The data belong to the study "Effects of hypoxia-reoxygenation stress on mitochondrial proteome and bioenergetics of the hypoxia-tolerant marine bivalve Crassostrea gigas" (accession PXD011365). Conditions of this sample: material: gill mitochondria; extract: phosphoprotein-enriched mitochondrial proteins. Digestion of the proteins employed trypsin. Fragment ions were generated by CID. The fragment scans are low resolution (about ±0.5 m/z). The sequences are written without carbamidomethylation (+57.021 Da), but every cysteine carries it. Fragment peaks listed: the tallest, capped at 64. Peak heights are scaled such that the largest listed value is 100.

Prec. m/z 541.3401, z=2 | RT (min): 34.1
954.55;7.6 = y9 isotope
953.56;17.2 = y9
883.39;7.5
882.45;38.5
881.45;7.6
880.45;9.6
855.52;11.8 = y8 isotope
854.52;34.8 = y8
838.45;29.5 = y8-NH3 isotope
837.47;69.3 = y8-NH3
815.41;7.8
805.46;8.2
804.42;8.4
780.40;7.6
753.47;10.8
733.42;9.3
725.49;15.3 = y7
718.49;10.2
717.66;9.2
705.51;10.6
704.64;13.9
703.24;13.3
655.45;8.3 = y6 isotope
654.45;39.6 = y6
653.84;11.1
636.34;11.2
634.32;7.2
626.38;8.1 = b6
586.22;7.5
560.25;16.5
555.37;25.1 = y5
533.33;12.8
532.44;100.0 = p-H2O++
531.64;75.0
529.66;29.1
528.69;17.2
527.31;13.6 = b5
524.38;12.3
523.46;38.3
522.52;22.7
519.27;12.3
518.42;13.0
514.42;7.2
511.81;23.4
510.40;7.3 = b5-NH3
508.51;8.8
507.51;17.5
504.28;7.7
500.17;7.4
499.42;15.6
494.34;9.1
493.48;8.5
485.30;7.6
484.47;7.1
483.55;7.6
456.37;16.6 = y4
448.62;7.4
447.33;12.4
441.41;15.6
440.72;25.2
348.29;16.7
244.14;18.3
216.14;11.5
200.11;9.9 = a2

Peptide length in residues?
10 amino acid residues.

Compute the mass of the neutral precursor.
The calculation (m/z − 1.00728) × 2 returns 1080.666 Da.

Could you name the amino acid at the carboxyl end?
R, that is, arginine.

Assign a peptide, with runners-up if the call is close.
KVEAVVAPIR - 0.99

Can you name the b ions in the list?
b5 and b6.

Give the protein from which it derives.
Protein kinase domain-containing protein (A0A8W8MD73), residues 922 to 931 (shared; other genes: 2).